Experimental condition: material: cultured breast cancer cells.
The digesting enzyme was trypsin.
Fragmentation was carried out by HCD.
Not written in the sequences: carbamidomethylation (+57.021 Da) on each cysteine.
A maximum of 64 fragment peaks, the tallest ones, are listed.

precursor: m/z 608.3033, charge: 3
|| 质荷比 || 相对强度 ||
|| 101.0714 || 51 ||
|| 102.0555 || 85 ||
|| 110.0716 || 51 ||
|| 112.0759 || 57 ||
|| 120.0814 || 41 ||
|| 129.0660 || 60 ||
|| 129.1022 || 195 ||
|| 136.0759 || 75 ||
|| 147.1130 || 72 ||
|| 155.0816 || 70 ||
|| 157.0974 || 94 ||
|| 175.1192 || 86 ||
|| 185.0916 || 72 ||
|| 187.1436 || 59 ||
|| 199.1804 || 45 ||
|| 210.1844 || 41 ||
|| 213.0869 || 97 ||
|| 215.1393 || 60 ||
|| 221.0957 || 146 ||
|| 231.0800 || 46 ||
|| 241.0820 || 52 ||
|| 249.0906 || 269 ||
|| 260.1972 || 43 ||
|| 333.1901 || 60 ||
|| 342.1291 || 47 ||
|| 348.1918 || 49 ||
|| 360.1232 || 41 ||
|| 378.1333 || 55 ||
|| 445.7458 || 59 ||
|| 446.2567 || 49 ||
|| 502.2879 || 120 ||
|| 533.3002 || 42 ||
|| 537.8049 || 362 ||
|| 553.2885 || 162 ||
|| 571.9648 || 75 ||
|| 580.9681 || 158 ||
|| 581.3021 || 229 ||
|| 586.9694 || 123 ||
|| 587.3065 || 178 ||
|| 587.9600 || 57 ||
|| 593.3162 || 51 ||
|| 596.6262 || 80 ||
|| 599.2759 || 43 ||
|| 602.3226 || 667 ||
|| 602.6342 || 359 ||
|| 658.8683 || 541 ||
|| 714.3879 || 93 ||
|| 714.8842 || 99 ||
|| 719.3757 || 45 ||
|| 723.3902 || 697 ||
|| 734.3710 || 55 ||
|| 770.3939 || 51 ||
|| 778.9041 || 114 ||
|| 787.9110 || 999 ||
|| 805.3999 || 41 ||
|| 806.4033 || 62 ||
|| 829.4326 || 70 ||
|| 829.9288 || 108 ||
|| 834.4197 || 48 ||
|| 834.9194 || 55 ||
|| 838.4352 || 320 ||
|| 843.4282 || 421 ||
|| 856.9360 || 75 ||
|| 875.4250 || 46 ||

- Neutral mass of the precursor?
  Computed: 1821.888 Da. Method: (m/z − 1.00728) × 3.

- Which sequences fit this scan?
  M[+15.9949]TEELEALRNSSLGTR
Posterior probability: 0.99

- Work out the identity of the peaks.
  175.1192 → y1
333.1901 → y3
533.3002 → y5
445.7458 → y8++
502.2879 → y9++
537.8049 → y10++
602.3226 → y11++
658.8683 → y12++
723.3902 → y13++
787.9110 → y14++
838.4352 → y15++
249.0906 → b2
378.1333 → b3
593.3162 → y11-H2O++
714.3879 → y13-H2O++
778.9041 → y14-H2O++
829.4326 → y15-H2O++
829.9288 → y15-NH3++
185.0916 → b2-CH4SO
231.0800 → b2-H2O
360.1232 → b3-H2O
221.0957 → a2
586.9694 → parent-CH4SO+++
602.6342 → parent-NH3+++
102.0555 → E immonium
587.3065 → parent-CH4SO+++ iso1
714.8842 → y13-H2O++ iso1